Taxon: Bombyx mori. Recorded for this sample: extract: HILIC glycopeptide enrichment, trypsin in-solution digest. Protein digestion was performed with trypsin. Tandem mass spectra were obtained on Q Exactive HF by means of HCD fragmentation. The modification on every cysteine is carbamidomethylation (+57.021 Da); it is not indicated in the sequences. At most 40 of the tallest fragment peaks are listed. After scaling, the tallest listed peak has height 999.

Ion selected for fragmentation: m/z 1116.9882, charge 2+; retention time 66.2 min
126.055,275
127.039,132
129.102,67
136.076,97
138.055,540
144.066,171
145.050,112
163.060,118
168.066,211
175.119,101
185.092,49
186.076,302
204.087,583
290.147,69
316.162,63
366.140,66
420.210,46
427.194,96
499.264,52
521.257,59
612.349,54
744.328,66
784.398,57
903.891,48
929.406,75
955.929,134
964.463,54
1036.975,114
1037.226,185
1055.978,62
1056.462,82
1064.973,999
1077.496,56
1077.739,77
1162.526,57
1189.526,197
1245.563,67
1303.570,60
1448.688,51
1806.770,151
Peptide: PSGGQPGGEYNPYGQGAGGPDDR
Reliability: good
Chemical formula: C93H133N29O36
Calculated monoisotopic mass: 2231.9468 Da
Bond coverage: 8 of 22
Cleavage: one end was not made by the enzyme
Peak labels:
- y1, 175.119
- y2, 290.147
- y8, 744.328
- y10, 929.406
- y12, 1189.526
- y13, 1303.570
- y18, 1806.770
- y18++, 903.891
- b2, 185.092
- b5, 427.194
- imm. Y, 136.076